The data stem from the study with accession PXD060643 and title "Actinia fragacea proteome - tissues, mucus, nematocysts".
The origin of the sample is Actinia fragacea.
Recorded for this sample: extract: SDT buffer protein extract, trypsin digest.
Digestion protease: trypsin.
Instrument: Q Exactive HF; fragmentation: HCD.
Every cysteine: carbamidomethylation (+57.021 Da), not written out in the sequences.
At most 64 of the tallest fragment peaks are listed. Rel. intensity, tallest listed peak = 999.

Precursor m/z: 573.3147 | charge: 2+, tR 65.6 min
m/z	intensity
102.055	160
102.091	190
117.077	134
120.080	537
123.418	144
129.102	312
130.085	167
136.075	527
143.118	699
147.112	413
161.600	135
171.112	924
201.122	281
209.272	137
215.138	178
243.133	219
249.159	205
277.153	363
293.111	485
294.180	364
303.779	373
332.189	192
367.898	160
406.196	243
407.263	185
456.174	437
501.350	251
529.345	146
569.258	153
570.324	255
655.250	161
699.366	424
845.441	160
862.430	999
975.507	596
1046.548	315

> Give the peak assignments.
y1 +K 147.11, y2 +F 294.18, y3 +L 407.26, y4 +Y 570.32, y5 +E 699.37, y6 +Y 862.43, y7 +I 975.51, y8 +A 1046.55, b2 +VA 171.11, y1-H2O 129.10, y1-NH3 130.09, y2-NH3 277.15, a2 143.12, internal YE 293.11, internal IYE 406.20, internal YEY 456.17, internal IYEY 569.26, E immonium 102.06, F immonium 120.08, Y immonium 136.08

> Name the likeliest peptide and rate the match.
VAIYEYLFK (0.99)

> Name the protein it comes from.
40S ribosomal protein S10-like (LOC116306921, A0A6P8J0E9, Actinia tenebrosa), residues 9 to 17.

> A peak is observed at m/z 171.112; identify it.
At m/z 171.112: b2, corresponding to the first 2 residues (VA), charge 1+.